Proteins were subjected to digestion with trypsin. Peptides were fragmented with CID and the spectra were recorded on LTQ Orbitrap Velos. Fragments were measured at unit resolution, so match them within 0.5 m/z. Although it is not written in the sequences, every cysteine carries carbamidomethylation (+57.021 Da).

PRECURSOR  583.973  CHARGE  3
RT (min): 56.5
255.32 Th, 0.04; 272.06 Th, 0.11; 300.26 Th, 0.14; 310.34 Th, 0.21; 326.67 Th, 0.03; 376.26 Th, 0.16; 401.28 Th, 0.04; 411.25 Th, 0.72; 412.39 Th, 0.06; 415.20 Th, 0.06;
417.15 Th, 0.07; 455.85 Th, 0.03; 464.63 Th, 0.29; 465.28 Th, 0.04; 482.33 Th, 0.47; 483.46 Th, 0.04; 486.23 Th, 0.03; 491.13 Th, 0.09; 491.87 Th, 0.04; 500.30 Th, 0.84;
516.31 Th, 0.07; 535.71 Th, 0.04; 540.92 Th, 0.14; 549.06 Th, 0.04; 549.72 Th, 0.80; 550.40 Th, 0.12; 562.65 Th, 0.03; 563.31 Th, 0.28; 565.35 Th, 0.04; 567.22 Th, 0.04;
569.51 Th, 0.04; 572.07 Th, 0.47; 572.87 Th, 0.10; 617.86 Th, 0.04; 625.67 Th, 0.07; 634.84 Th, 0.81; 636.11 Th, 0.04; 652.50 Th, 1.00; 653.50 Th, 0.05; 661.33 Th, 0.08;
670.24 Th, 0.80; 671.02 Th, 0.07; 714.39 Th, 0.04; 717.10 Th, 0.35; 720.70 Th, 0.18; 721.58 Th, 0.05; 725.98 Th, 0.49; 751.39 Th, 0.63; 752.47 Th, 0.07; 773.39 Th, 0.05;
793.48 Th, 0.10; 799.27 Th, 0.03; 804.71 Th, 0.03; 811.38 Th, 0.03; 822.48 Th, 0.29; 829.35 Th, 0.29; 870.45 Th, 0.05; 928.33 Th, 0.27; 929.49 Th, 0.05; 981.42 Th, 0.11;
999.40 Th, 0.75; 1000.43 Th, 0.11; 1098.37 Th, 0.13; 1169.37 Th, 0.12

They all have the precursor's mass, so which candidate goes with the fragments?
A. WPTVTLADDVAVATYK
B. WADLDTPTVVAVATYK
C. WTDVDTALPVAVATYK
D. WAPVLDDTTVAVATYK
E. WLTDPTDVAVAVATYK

E: WLTDPTDVAVAVATYK. Matched b and y fragment ions: 12 for A, 12 for B, 12 for C, 11 for D and 20 for E.

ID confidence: 0.99
Annotation: y6 (652.50), b9++ (500.30), b12++ (634.84), b10++ (549.72), b13++ (670.24), b9 (999.40), y3 (411.25), y7 (751.39), y14++ (725.98), y4 (482.33), b8++ (464.63), b7 (829.35), y8 (822.48), y5-H2O (563.31), b8 (928.33), y2 (310.34), b14++ (720.70), y7++ (376.26), b2 (300.26), b10-H2O++ (540.92), b10 (1098.37), b11 (1169.37), b9-H2O (981.42), a2 (272.06), b9 isotope (1000.43), b15-H2O++ (793.48), b9-H2O++ (491.13), b4 (516.31), y7 isotope (752.47), y3 isotope (412.39), y6 isotope (653.50), b8 isotope (929.49), b3 (401.28), y12++ (617.86), b6 (714.39), y11++ (569.51), y4 isotope (483.46), b8-H2O++ (455.85), y6++ (326.67), b7-H2O (811.38)